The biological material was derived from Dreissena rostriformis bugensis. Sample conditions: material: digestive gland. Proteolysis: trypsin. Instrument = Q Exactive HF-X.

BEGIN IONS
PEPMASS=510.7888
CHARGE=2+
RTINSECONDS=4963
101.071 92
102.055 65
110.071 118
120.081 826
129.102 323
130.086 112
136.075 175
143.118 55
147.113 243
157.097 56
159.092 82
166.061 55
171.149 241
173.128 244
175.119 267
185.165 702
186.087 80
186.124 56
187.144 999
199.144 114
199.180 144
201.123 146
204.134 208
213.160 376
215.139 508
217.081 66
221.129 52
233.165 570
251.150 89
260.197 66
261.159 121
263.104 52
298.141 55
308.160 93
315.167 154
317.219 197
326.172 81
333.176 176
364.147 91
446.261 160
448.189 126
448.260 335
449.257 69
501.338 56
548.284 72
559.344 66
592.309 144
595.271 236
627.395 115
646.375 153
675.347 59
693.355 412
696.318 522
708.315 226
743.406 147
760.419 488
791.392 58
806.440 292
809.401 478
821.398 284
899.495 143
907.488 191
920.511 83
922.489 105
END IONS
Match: TLITGSPFGK - secure, 99%
Share of listed intensity explained: 34% | Bond coverage: 6 of 9 | Observed mass: 1019.563 Da | Residues the ladder does not order: T1-L2, G5-S6, P7-F8
Identified fragments: 187.144 is a2, 120.081 is imm F, 215.139 is b2, 693.355 is y7, 448.260 is y4, 129.102 is y1-H2O, 806.440 is y8, 147.113 is y1, 204.134 is y2, 592.309 is y6, 130.086 is y1-NH3, 675.347 is y7-H2O, 186.124 is y2-H2O